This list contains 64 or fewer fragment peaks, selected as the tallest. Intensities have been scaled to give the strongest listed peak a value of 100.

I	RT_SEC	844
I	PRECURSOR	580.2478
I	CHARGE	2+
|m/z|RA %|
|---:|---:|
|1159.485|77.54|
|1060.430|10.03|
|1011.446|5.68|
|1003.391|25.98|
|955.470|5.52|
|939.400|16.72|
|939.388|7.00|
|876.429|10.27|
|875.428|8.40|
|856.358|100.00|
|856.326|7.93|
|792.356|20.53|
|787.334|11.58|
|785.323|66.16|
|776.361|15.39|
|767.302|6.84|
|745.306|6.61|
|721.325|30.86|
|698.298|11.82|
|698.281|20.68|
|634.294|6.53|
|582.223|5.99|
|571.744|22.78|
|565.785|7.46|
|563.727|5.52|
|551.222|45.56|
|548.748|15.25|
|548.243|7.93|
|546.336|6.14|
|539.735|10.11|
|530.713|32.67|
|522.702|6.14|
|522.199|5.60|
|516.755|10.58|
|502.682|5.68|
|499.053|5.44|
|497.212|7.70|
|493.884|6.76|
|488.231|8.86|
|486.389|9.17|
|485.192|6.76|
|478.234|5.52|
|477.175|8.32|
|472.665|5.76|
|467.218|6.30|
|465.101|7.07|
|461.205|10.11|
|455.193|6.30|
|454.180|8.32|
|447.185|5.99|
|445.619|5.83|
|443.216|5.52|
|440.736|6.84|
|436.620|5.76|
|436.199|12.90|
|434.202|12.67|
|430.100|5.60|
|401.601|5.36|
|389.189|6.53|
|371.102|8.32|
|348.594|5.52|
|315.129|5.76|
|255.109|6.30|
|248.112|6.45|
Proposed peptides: {"VGM[+15.9949]ASFDM[+15.9949]NR": 0.99}
Calculated monoisotopic mass: 1158.4798 Da
Explained intensity: 56%
Bonds covered: 7 of 9
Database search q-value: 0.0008
Species: Caulobacter vibrioides
Peak annotations:
436.199: y3+
551.222: y4+
698.298: y5+
785.323: y6+
856.358: y7+
1003.391: y8+
1060.430: y9+
530.713: y9++
634.294: y5-CH4SO+
721.325: y6-CH4SO+
767.302: y6-H2O+
939.400: y8-CH4SO+
522.199: y9-NH3++
548.243: parent-CH4SO++
571.744: parent-NH3++
1159.485: parent+
522.702: y9-NH3++ isotope

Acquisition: Source organism: Caulobacter vibrioides NA1000. Proteins were digested with trypsin. For these measurements the instrument was timsTOF Pro.